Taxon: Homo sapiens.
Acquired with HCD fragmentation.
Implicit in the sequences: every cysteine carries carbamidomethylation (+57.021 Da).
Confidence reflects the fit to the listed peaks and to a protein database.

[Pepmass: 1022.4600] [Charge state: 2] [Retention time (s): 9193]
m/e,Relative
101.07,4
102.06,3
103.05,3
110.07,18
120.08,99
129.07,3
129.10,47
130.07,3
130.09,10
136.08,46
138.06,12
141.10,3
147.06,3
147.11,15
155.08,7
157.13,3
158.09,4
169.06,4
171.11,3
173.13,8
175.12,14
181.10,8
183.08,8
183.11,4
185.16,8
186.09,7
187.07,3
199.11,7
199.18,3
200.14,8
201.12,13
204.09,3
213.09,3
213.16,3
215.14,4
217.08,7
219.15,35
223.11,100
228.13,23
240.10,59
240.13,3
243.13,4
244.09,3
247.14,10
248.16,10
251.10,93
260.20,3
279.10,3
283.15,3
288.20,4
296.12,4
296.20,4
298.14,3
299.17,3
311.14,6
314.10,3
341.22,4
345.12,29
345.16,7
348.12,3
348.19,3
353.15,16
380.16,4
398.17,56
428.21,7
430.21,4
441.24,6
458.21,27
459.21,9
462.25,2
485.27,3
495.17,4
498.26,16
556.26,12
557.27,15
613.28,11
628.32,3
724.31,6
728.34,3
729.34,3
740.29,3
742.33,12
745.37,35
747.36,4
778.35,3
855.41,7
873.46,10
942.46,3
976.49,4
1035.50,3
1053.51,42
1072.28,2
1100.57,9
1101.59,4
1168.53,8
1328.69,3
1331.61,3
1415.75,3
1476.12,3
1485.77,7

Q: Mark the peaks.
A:
Imm-E 102.06
Imm-F 120.08
y1-18 129.10
y1-17 130.09
Imm-Y 136.08
y1 147.11
internal PT-28 171.11
internal VT-28 173.13
internal PT-18 181.10
internal VT-18 183.11
internal PT 199.11
internal VT 201.12
internal DP 213.09
internal TI 215.14
internal TD 217.08
internal FV-28 219.15
a2 223.11
internal IE 243.13
internal FV 247.14
y2 248.16
b2 251.10
internal DY 279.10
internal YF-28 283.15
internal YF 311.14
internal FVT 348.19
b3-18 380.16
b3 398.17
internal TIED 459.21
internal TDYD 495.17
y4 498.26
internal PTIED 556.26
y5 613.28
y6-18 724.31
y6 742.33
y7 855.41
y9-18 1035.50
y9 1053.51
y10 1168.53
y11 1331.61

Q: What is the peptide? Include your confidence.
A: SYFVTDYDPTIEDSYTK [almost certain]

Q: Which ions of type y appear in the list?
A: y1, y2, y4, y5, y6, y7, y9, y10 and y11.

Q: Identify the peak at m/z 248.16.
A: Assignment for m/z 248.16: y2, i.e. the last 2 residues (TK), charge 1+.